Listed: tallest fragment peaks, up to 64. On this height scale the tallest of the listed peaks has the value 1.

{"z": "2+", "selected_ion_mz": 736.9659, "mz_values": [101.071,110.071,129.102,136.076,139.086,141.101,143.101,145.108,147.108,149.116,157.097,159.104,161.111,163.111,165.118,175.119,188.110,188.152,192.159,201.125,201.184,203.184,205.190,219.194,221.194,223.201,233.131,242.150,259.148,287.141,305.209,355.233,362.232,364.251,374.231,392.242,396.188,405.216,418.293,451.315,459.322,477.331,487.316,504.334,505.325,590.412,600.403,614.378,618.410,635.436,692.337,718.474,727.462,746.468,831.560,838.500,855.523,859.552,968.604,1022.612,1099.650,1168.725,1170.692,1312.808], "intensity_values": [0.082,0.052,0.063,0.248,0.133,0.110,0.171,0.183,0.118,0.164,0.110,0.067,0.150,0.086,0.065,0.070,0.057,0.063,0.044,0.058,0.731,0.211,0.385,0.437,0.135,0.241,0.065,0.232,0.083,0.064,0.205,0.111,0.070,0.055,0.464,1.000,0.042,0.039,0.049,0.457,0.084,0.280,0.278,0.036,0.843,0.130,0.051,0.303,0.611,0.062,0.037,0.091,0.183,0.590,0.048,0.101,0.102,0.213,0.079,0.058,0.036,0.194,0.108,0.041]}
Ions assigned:
y1+ +K(itraq8) 451.315
y2+ +Y 614.378
y3+ +L 727.462
y4+ +Q 855.523
y5+ +I 968.604
b1+ +(itraq8)-S 392.242
b2+ +I 505.325
b3+ +I 618.410
b4+ +Q 746.468
b5+ +L 859.552
b6+ +Y 1022.612
y4-NH3+ 838.500
b2-H2O+ 487.316
b3-H2O+ 600.403
a1+ 364.251
a2+ 477.331
a3+ 590.412
a4+ 718.474
a5+ 831.560
internal IQ 242.150
internal IIQ 355.233
imm(Q) 101.071
imm(Y) 136.076
tag ion 305.209
Peptide: (itraq8)-SIIQLYK(itraq8)
Probability: 99%
PTMs: an iTRAQ 8-plex tag on the N-terminus and an iTRAQ 8-plex tag on K7 | Formula: C55[13C]14H117N15[15N]2O17 | Monoisotopic mass: 1471.9224 Da | Matched intensity: 54% | Cleavages seen: 6 of 6 | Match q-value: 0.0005 | Protein: Transaldolase (PTTT1_LOCUS7228, A0A8J9X1Q8) | Organism: Phaeodactylum tricornutum | Neutral mass: 1471.917 Da

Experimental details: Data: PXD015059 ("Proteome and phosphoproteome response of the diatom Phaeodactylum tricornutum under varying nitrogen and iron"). The sample was taken from Phaeodactylum tricornutum. Proteolysis: trypsin. Acquisition was done on LTQ Orbitrap Velos.